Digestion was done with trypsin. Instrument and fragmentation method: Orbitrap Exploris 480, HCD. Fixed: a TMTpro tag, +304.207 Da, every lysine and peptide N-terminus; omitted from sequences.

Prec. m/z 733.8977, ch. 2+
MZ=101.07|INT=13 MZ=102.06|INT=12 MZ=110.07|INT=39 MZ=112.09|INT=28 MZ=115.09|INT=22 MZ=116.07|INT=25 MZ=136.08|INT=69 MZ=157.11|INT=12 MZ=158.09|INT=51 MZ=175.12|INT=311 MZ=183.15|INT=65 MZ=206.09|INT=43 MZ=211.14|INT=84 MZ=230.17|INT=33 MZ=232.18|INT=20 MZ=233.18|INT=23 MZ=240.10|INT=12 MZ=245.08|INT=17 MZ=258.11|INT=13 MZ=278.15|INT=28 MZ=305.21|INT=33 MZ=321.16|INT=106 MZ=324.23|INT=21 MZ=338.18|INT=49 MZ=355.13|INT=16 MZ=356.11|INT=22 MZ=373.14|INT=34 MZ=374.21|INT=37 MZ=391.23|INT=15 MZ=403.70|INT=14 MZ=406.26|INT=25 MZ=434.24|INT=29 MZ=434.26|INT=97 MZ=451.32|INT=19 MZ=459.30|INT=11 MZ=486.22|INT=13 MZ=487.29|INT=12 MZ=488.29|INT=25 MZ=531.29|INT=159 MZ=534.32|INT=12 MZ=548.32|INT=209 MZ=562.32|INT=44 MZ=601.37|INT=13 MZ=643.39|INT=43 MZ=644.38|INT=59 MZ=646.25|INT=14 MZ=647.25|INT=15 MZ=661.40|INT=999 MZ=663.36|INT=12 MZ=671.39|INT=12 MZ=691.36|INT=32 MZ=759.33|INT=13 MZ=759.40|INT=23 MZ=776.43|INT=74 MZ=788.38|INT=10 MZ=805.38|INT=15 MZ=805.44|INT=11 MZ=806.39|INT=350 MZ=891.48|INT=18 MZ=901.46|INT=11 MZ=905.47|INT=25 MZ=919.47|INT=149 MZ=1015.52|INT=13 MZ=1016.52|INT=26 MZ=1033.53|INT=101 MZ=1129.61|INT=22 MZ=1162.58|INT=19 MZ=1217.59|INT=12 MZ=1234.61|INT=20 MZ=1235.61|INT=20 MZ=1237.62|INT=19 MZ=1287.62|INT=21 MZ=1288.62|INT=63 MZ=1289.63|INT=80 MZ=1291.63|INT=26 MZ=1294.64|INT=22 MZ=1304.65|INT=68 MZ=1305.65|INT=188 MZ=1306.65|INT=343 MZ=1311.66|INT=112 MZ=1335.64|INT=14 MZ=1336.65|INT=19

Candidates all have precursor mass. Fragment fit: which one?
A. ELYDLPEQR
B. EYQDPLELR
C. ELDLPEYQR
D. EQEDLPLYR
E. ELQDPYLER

D, peptide EQEDLPLYR.

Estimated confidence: near certain
Fragment matches: immonium Q 101.07 | immonium E 102.06 | immonium R-NH3 112.09 | immonium Y 136.08 | y(1)-H2O 157.11 | y(1)-NH3 158.09 | y(1) 175.12 | int LP-CO 183.15 | int LP 211.14 | int QE-H2O 240.10 | int ED 245.08 | int QE 258.11 | tag ion 305.21 | y(2)-NH3 321.16 | int LPL 324.23 | y(2) 338.18 | int QED-H2O 355.13 | int QED 373.14 | int PLY 374.21 | a(1) 406.26 | y(3)-NH3 434.24 | b(1) 434.26 | int QEDL 486.22 | int LPLY 487.29 | y(4)-NH3 531.29 | a(2) 534.32 | y(4) 548.32 | b(2) 562.32 | y(5)-NH3 644.38 | y(5) 661.40 | a(3) 663.36 | b(3) 691.36 | y(6)-NH3 759.40 | y(6) 776.43 | b(4)-H2O 788.38 | b(4) 806.39 | a(5) 891.48 | b(5)-H2O 901.46 | y(7) 905.47 | b(5) 919.47 | y(8)-H2O 1015.52 | b(6) 1016.52 | y(8) 1033.53 | b(7) 1129.61